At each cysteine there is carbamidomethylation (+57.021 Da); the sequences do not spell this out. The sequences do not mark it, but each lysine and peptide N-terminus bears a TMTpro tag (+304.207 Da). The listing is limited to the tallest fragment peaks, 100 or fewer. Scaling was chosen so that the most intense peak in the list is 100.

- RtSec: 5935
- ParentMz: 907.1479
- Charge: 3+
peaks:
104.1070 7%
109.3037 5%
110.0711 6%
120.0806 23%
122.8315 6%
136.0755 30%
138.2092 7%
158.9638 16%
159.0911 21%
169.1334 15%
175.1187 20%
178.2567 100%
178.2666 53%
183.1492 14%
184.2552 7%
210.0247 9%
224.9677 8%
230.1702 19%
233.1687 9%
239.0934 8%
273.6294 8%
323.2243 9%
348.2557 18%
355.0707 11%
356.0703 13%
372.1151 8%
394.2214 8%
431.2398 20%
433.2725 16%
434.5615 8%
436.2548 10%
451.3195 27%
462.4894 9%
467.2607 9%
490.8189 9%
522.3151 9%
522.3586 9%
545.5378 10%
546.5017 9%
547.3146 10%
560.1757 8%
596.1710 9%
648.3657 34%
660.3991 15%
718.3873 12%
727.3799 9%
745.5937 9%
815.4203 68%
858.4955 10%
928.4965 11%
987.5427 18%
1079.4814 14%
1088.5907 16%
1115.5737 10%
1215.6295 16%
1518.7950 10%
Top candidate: QNTPLETPVGYTWIPMLQNGR (almost certain)
Modified residues: only the fixed ones
Molecular formula: C116[13C]7H192N30[15N]2O35S
Monoisotopic mass: 2718.4124 Da
Mass error: +3.5 ppm
Intensity explained: 31%
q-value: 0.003
Protein match: Dedicator of cytokinesis protein 7 (Dock7, Q8R1A4)
Location: 659-679
Observed mass: 2718.422 Da
Interpreted peaks: 136.08 [Y immonium] | 159.09 [W immonium] | 175.12 [y1] | 433.27 [b1] | 547.31 [b2] | 648.37 [b3] | 815.42 [y7] | 858.50 [b5] | 928.50 [y8] | 987.54 [b6] | 1088.59 [b7] | 1215.63 [y10]

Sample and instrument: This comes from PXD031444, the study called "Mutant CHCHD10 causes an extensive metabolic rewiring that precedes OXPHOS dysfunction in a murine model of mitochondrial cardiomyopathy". This sample is of Mus musculus origin. Sample conditions: material: heart. Protease for the digest: trypsin. Instrument and fragmentation method: Orbitrap Fusion Lumos, HCD.